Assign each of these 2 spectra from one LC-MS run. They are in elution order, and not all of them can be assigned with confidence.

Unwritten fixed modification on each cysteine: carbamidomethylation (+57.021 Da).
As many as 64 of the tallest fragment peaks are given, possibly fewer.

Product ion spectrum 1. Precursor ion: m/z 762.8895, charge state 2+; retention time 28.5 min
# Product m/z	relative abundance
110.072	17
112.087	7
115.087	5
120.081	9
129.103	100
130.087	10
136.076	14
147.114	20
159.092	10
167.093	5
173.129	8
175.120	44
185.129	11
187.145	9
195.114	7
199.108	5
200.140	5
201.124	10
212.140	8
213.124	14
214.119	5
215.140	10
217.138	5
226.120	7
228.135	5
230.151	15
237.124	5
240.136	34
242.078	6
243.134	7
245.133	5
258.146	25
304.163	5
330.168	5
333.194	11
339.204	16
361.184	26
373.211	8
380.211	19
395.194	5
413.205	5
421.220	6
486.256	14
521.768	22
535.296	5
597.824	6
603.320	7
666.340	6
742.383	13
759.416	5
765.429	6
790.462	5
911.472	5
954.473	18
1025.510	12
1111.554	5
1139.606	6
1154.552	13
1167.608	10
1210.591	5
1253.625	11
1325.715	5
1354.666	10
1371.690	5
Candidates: no peptide assigned

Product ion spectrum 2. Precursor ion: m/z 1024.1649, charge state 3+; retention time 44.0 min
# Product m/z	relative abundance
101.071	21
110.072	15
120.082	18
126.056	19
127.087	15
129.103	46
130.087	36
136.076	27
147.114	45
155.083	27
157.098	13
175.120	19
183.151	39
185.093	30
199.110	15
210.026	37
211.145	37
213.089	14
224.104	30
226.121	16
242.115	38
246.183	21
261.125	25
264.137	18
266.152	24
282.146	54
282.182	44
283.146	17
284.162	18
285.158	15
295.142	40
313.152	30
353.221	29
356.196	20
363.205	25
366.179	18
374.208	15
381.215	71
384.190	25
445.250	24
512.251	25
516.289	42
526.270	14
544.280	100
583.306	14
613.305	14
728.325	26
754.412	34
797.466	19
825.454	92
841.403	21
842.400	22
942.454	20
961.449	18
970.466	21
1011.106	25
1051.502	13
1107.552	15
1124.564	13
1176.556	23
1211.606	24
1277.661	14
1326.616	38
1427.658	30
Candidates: no peptide assigned

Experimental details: This sample is of Homo sapiens origin. Sample conditions: strain: HEK293T; material: cytoplasmic fraction; extract: anti-SFPQ immunoprecipitation. Digestion protease: trypsin. Run on LTQ Orbitrap Elite, fragmented with HCD.